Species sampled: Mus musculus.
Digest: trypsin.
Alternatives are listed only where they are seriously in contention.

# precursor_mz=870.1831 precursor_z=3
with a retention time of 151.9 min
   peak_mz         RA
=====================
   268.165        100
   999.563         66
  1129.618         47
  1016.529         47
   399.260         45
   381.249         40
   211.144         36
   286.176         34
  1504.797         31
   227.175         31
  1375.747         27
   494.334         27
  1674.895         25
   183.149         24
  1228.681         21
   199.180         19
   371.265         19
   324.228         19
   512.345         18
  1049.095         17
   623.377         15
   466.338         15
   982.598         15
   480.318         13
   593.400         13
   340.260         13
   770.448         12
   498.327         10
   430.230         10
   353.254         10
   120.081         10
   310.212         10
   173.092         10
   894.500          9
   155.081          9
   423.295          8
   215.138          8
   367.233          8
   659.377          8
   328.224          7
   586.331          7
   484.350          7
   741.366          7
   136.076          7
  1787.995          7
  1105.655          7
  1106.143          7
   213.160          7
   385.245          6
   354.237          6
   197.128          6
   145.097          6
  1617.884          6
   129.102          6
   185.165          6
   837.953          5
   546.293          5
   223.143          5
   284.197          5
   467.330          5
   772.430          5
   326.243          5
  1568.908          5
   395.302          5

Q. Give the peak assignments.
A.
mz,ion
430.230,y4
586.331,y5 +R
1016.529,y8 +FPW
1129.618,y9 +L
1228.681,y10 +V
1375.747,y11 +F
1504.797,y12 +E
1617.884,y13 +I
1674.895,y14 +G
837.953,y14(2+)
1787.995,y15 +L
894.500,y15(2+)
999.563,y17(2+) +PL
1049.095,y18(2+) +V
173.092,b2 +AT
286.176,b3 +L
399.260,b4 +I
512.345,b5 +L
129.102,y1-H2O
155.081,b2-H2O
268.165,b3-H2O
381.249,b4-H2O
494.334,b5-H2O
593.400,b6-H2O
145.097,a2
371.265,a4
484.350,a5
183.149,int. PL-CO
185.165,int. LV-CO
197.128,int. VP
199.180,int. LI-CO
211.144,int. PL
213.160,int. LV
215.138,int. TL
227.175,int. LI
284.197,int. LLG
310.212,int. LVP
324.228,int. PLL
326.243,int. ILV
328.224,int. TLI
340.260,int. LIL
423.295,int. ILVP
623.377,int. PLLGIE
120.081,F immonium

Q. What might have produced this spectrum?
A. ATLILVPLLGIEFVLFPWRPEGK
Match confidence: confident, 99%

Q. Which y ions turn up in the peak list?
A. y4, y5, y8, y9, y10, y11, y12, y13, y14, y15, y17 and y18.

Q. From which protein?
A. Calcitonin gene-related peptide type 1 receptor (Calcrl, Q9R1W5), residues 336 to 358.

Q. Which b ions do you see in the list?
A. b2, b3, b4 and b5.

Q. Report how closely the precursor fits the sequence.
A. Theoretical m/z = 870.1804, thus error = +3.1 ppm.